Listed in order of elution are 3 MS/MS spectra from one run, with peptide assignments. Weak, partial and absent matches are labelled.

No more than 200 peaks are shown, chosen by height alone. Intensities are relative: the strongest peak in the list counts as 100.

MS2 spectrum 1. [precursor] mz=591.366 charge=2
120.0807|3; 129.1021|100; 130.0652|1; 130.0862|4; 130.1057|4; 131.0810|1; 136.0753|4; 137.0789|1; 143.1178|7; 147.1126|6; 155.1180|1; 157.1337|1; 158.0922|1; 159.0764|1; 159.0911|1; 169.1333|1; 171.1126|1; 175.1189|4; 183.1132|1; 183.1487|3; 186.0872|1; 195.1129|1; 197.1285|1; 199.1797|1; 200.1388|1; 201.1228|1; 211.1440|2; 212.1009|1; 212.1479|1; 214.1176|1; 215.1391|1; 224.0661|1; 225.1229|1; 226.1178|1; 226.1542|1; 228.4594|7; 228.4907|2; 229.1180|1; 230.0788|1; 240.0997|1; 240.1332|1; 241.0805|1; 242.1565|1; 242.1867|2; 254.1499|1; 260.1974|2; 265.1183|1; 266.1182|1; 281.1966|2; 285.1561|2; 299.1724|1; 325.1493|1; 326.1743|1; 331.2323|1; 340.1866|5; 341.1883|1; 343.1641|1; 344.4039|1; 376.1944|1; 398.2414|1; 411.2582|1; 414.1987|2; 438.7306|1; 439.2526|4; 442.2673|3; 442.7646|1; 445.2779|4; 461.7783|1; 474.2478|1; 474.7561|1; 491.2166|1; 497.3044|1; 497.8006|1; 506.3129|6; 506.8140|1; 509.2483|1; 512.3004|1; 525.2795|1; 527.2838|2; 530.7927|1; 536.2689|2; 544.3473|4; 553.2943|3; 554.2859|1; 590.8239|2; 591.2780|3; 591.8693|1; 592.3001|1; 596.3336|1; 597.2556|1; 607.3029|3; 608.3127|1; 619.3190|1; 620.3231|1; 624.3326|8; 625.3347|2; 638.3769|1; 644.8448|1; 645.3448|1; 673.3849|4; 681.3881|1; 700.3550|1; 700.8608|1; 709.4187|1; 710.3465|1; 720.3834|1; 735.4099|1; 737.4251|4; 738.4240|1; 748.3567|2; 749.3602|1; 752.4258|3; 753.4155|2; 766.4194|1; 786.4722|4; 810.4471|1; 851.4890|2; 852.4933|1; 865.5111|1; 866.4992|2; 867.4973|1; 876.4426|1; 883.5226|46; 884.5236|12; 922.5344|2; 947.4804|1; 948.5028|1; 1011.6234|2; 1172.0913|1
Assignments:
y(1) +K	147.1126
y(2) +I	260.1974
y(3) +A	331.2323
y(4) +N	445.2779
y(5) +V	544.3473
y(6) +E	673.3849
y(7) +L	786.4722
y(8) +P	883.5226
y(8)++	442.2673
y(9) +K	1011.6234
y(9)++	506.3129
b(2) +GL	171.1126
b(6)	638.3769
b(8) +VN	851.4890
b(9) +A	922.5344
b(9)++	461.7783
y(1)-H2O	129.1021
y(1)-NH3	130.0862
y(2)-H2O	242.1867
y(8)-H2O	865.5111
y(8)-NH3	866.4992
y(9)-H2O++	497.3044
y(9)-NH3++	497.8006
b(3)-H2O	281.1966
a(2)	143.1178
int(VNA)	285.1561
int(NAI)	299.1724
int(PLE)	340.1866
int(VNAI)	398.2414
int(EVNA)	414.1987
int(PLEV)	439.2526
int(PLEVN)	553.2943
int(PLEVNA)	624.3326
y(1)-H2O iso1	130.1057
int(PLE) iso1	341.1883
y(8)++ iso1	442.7646
y(9)++ iso1	506.8140
int(PLEVNA) iso1	625.3347
b(8) iso1	852.4933
y(8)-NH3 iso1	867.4973
y(8) iso1	884.5236
Suggested sequence: GLKPLEVNAIK (0.99)

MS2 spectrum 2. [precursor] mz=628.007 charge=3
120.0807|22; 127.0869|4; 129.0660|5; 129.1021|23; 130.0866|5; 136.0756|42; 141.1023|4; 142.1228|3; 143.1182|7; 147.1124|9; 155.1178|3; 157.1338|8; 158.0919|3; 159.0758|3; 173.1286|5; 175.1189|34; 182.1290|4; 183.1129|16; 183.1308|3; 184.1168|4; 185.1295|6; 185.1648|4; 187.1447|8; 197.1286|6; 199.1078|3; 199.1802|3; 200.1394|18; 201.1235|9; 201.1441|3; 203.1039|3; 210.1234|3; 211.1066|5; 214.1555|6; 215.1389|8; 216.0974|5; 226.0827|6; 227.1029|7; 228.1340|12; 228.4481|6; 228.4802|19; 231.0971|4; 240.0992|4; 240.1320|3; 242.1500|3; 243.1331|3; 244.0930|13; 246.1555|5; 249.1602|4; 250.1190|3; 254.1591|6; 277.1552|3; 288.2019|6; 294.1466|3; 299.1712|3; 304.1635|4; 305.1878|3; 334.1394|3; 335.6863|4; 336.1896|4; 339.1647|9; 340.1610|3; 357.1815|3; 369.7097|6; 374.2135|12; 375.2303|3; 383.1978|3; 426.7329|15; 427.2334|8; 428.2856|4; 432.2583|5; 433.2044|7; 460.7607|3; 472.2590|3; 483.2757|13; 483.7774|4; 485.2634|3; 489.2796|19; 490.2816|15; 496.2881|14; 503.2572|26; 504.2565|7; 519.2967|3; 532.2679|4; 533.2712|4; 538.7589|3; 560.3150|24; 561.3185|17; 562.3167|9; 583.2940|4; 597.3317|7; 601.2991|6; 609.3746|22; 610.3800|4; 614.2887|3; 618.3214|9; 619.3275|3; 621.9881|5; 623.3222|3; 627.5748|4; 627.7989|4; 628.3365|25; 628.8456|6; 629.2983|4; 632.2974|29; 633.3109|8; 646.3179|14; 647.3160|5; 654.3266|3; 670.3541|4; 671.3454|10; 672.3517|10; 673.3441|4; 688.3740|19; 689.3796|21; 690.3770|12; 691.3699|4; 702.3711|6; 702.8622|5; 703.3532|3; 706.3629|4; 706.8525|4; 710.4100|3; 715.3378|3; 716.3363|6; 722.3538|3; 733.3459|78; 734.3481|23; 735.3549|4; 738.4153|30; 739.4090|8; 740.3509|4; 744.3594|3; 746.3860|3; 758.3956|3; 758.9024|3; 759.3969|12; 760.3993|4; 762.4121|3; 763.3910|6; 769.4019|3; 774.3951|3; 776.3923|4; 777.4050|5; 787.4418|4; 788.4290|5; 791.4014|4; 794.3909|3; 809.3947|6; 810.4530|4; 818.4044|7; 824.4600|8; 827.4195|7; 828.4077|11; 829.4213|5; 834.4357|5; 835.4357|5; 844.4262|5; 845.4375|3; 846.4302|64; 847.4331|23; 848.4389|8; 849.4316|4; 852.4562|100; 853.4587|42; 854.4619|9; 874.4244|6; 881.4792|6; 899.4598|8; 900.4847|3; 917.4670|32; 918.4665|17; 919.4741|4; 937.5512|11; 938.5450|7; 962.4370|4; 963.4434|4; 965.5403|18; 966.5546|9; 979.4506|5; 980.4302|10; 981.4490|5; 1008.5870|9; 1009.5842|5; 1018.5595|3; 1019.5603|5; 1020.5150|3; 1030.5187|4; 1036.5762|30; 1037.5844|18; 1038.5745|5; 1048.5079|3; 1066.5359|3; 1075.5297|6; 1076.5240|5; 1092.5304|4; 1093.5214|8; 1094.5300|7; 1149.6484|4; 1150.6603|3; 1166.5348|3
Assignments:
y(1) +K	147.1124
y(7)	852.4562
y(7)++	426.7329
y(8) +I	965.5403
y(8)++	483.2757
y(10) +AI	1149.6484
y(12)++ +M(+15.99)N(+0.98)	706.3629
y(14)++ +KQ	834.4357
b(2) +LT	215.1389
b(5) +KQM(+15.99)	618.3214
b(6) +N(+0.98)	733.3459
b(8) +AI	917.4670
b(12)++	673.3441
y(1)-H2O	129.1021
y(1)-NH3	130.0866
b(2)-H2O	197.1286
b(5)-NH3	601.2991
b(6)-H2O	715.3378
b(6)-NH3	716.3363
b(8)-H2O	899.4598
b(9)-CH4SO	966.5546
a(2)	187.1447
p-H2O+++	621.9881
Y immonium	136.0756
y(7)++ iso1	427.2334
y(8)++ iso1	483.7774
b(5) iso1	619.3275
b(6) iso1	734.3481
b(6) iso2	735.3549
y(7) iso1	853.4587
y(7) iso2	854.4619
b(8) iso1	918.4665
b(8) iso2	919.4741
y(10) iso1	1150.6603
Suggested sequence: LTKQM(+15.99)N(+0.98)AIIDTVINYK (0.30)

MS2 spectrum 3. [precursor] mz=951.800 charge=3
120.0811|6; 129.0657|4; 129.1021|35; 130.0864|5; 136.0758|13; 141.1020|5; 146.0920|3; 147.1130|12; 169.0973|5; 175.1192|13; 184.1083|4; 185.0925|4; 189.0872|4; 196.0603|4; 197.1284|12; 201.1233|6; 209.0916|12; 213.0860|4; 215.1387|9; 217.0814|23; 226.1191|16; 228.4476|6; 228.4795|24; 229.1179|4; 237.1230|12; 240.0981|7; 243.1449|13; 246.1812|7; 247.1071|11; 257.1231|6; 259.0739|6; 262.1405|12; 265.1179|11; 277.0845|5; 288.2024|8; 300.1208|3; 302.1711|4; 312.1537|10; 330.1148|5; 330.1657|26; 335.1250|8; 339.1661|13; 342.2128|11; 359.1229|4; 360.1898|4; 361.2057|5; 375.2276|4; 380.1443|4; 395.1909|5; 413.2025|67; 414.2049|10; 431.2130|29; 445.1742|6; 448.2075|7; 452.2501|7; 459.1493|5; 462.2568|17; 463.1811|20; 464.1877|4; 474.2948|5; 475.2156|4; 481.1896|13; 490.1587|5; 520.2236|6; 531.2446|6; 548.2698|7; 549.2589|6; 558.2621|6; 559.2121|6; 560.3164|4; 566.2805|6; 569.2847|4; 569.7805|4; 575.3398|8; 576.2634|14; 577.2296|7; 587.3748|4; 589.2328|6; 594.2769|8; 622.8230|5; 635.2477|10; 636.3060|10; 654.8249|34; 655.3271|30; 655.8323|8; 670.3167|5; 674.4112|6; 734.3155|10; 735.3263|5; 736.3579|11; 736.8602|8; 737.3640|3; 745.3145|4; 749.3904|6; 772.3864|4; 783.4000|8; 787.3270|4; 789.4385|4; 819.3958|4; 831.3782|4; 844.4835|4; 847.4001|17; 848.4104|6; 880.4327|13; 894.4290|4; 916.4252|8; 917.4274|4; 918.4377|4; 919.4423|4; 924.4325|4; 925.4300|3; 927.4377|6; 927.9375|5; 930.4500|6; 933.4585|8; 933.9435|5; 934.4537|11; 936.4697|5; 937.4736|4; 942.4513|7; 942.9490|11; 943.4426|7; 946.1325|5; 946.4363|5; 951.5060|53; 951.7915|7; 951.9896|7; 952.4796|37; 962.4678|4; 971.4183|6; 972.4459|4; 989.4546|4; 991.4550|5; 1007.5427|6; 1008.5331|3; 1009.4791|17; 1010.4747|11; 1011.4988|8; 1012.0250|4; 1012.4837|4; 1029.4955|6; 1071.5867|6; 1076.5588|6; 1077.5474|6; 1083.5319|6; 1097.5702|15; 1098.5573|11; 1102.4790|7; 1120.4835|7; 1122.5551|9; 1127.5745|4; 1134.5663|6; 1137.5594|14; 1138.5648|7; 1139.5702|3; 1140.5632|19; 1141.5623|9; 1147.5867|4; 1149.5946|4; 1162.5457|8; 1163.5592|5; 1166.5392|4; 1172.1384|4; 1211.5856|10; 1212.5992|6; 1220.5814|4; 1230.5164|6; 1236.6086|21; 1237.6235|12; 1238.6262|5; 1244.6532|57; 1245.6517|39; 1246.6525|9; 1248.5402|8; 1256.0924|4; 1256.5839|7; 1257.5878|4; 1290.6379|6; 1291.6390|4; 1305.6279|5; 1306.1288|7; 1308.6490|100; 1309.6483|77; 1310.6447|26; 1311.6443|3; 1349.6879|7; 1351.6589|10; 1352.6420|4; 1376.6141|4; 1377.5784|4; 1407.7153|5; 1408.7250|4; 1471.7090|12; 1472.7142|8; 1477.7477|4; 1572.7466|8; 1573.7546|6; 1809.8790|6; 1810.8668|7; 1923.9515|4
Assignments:
y(1) +R	175.1192
y(5)	636.3060
y(6) +I	749.3904
y(7) +M	880.4327
y(8) +E	1009.4791
y(9) +K	1137.5594
y(9)++	569.2847
y(11) +DV	1351.6589
y(13)++ +TL	783.4000
y(15) +DE	1809.8790
y(17)++ +VI	1011.4988
y(21)++	1256.0924
y(22)++ +V	1305.6279
b(2) +NK	243.1449
b(3) +V	342.2128
b(7)	831.3782
b(8) +V	930.4500
y(8)-H2O	991.4550
b(2)-NH3	226.1191
F immonium	120.0811
y(8) iso1	1010.4747
y(9) iso1	1138.5648
y(9) iso2	1139.5702
y(21)++ iso1	1256.5839
y(22)++ iso1	1306.1288
Suggested sequence: NKVDENMVIDETLDVKEMIFNAER at M+1 (0.90)

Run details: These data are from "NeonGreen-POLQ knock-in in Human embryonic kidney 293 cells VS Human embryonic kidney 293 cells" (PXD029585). The sample was obtained from Homo sapiens. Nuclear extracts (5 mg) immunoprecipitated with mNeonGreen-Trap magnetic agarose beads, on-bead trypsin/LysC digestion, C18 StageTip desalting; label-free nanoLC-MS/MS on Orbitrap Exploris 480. Conditions of this sample: strain: HEK-293T; material: nuclear extract; extract: mNeonGreen-Trap immunoprecipitation. Proteins were digested with trypsin. Data were collected with HCD fragmentation on Orbitrap Exploris 480.